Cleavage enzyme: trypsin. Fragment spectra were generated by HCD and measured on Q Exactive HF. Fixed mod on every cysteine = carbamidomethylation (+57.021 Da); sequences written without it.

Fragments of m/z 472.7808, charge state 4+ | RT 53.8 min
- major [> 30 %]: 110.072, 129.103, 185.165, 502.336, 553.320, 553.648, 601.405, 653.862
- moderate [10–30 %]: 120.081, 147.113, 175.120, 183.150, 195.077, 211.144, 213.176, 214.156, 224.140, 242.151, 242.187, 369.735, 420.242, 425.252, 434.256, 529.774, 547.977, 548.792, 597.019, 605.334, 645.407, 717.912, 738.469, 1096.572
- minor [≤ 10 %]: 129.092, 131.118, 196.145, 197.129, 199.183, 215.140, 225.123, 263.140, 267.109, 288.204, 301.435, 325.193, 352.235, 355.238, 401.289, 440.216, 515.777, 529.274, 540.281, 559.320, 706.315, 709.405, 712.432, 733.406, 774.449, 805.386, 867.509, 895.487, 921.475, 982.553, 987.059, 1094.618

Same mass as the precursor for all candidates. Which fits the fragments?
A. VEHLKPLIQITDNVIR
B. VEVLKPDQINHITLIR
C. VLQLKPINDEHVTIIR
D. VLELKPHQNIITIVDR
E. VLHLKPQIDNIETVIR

C fits best.

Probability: 99%
Fragment annotation: {"110.072": "imm(H)", "175.120": "y1", "183.150": "internal PI-CO", "185.165": "a2", "197.129": "internal TI-H2O", "211.144": "internal PI", "214.156": "internal LQ-CO", "215.140": "internal TI", "242.151": "internal LQ", "242.187": "internal LK", "267.109": "internal EH", "288.204": "y2", "355.238": "internal LQL", "369.735": "y6++", "401.289": "y3", "425.252": "y7-H2O++", "434.256": "y7++", "440.216": "internal PIND", "502.336": "y4", "540.281": "y9-NH3++", "548.792": "y9++", "559.320": "y14+++", "597.019": "y15+++", "601.405": "y5", "605.334": "y10++", "653.862": "y11++", "706.315": "internal PINDEH", "717.912": "y12++", "738.469": "y6", "774.449": "y13++", "867.509": "y7", "1096.572": "y9"}